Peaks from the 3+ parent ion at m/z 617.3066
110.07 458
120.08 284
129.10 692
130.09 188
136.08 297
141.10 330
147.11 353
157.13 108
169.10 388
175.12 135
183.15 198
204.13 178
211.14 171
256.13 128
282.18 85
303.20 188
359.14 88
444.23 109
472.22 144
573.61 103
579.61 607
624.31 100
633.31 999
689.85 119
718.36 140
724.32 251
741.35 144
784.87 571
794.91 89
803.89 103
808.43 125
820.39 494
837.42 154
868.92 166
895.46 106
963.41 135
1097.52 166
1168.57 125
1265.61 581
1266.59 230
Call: LPASCLPASDSFRSDVGK 0.99
Mods: none | Elemental formula: C79H128N22O27S | Error: -3.3 ppm | Intensity explained: 78% | Bond coverage: 13 of 17 | Neutral mass: 1848.898 Da
Peaks accounted for:
147.11	y1
204.13	y2
303.20	y3
808.43	y7
895.46	y8
1097.52	y10
1168.57	y11
1265.61	y12
633.31	y12(2+)
689.85	y13(2+)
741.35	y14(2+)
784.87	y15(2+)
820.39	y16(2+)
868.92	y17(2+)
579.61	y17(3+)
211.14	b2
282.18	b3
472.22	b5
129.10	y1-H2O
130.09	y1-NH3
624.31	y12-H2O(2+)
183.15	a2
444.23	a5
141.10	int. PA-CO
169.10	int. PA
256.13	int. PAS
359.14	int. PASC
120.08	F immonium

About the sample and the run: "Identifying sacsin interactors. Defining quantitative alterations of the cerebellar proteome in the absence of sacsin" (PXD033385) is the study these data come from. Species in the dataset: Homo sapiens and Mus musculus. Sample details: strain: C57BL/6; material: cerebellum; genotype: wild type; extract: whole tissue lysate (8 M urea); method: Orbitrap Exploris 480. Digestion was done with trypsin. Fragmentation = HCD.